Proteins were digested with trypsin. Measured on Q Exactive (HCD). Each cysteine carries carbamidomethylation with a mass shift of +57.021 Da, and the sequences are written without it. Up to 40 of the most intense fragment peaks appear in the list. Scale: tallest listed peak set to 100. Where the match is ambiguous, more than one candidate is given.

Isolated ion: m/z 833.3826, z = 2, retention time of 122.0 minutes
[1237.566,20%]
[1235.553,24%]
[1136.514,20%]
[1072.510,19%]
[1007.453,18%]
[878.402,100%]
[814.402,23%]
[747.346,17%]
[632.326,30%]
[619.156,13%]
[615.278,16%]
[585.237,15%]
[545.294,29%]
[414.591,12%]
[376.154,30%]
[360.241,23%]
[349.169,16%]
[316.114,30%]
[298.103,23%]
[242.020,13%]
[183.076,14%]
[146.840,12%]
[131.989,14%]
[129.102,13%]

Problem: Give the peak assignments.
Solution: 349.169 y3+ +SDK, 545.294 y5+ +PV, 632.326 y6+ +S, 747.346 y7+ +D, 1007.453 y9+ +M[+15.9949]L, 1136.514 y10+ +E, 1237.566 y11+ +T, 316.114 b3+ +EAD, 129.102 y1-H2O+, 1072.510 y10-CH4SO+, 183.076 b2-H2O+, 298.103 b3-H2O+, 376.154 int(M[+15.9949]LD)

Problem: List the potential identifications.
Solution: EADLTEM[+15.9949]LDSPVSDK 99%

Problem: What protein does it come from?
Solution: Serpin domain-containing protein (PHYPA_014885, A0A2K1JUA8), residues 356 to 370 (other genes whose proteins hold it: 1).